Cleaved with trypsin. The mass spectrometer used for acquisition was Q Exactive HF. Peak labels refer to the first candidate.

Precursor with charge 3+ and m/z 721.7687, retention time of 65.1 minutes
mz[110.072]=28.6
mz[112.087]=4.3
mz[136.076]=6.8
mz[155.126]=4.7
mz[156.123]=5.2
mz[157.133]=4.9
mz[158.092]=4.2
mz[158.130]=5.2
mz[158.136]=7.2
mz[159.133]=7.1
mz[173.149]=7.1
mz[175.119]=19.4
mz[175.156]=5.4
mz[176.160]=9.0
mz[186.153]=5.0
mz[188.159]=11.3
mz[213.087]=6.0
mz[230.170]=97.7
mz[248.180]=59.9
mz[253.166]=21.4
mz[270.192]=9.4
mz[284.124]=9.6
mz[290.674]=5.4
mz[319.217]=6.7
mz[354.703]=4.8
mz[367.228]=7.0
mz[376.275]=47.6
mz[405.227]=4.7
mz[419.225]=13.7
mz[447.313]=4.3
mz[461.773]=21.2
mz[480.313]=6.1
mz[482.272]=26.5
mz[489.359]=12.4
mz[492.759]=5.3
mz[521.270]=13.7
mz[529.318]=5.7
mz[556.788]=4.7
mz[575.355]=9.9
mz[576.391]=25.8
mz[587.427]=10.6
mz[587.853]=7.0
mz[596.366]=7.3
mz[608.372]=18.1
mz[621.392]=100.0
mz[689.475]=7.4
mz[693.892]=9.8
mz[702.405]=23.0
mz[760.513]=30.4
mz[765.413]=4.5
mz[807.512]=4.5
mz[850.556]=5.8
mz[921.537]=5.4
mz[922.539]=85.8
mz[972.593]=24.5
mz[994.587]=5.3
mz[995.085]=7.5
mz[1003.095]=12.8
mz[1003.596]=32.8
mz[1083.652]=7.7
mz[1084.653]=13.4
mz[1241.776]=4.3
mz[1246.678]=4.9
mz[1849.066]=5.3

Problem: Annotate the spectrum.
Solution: 112.09 [imm. R-NH3] | 136.08 [imm. Y] | 213.09 [internal-PD] | 230.17 [cleaved tag] | 270.19 [internal-LR] | 284.12 [internal-PDA] | 376.28 [y(1)] | 461.77 [b(4)^2] | 482.27 [internal-DLRP] | 489.36 [y(2)] | 576.39 [y(3)] | 587.43 [b(1)] | 587.85 [b(6)-NH3^2] | 596.37 [b(6)^2] | 621.39 [y(9)^2] | 689.48 [y(4)] | 693.89 [b(8)-NH3^2] | 702.41 [b(8)^2] | 760.51 [y(5)] | 807.51 [b(3)] | 922.54 [b(4)] | 972.59 [y(7)] | 1241.78 [y(9)]

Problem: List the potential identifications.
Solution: [+229.1629]-K[+229.1629]GYDLRPDAISIK[+229.1629] [confident, 99%]

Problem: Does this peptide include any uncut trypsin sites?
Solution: Total missed: 1 (after K1).

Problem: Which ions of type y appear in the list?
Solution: y1, y2, y3, y4, y5, y7 and y9.

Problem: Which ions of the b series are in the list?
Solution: b1, b3, b4, b6 and b8.